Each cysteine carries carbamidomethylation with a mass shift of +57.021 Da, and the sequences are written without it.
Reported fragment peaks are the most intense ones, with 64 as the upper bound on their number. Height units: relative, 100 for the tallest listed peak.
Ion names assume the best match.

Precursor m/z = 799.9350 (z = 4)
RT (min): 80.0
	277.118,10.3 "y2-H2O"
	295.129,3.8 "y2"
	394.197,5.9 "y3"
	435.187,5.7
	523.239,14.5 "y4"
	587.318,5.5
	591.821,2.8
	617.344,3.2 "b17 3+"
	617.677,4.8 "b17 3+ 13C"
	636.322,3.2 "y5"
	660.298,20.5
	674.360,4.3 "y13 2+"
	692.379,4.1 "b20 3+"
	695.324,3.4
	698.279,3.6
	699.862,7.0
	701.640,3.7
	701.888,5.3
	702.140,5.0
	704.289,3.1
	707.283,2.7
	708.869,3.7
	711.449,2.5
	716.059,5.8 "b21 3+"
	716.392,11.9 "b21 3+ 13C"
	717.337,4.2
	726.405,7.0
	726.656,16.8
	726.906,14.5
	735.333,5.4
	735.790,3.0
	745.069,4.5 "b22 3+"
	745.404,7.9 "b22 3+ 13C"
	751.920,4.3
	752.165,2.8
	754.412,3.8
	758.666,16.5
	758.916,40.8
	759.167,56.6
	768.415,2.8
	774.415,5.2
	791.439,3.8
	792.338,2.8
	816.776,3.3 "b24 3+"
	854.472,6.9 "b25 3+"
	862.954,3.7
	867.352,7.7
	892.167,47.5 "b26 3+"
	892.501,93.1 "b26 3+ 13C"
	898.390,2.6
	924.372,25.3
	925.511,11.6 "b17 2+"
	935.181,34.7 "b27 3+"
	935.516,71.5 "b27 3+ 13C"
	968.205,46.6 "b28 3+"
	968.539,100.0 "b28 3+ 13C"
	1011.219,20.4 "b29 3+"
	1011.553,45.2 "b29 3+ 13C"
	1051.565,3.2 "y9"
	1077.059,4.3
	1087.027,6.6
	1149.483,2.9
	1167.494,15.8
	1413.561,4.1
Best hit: IDIRAIREKEASGVPDVPGAASSKLLEVEF
Probability correct: 90%
PTMs: none | Formula: C141H234N38O46 | Monoisotopic mass: 3195.7139 Da | Bonds covered: 10 of 29 | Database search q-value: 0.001 | Measured neutral mass: 3195.711 Da

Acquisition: The biological material was derived from Chlamydomonas reinhardtii. The sample: run type: fraction series; strain: UTEX 90; material: whole-cell native extract; treatment: DSSO crosslinking (0.5 mM, 1 hour); extract: size exclusion chromatography fraction of native extract; fraction: SEC fraction 6. The digest was prepared with chymotrypsin. These are CID spectra acquired on Orbitrap Fusion Lumos.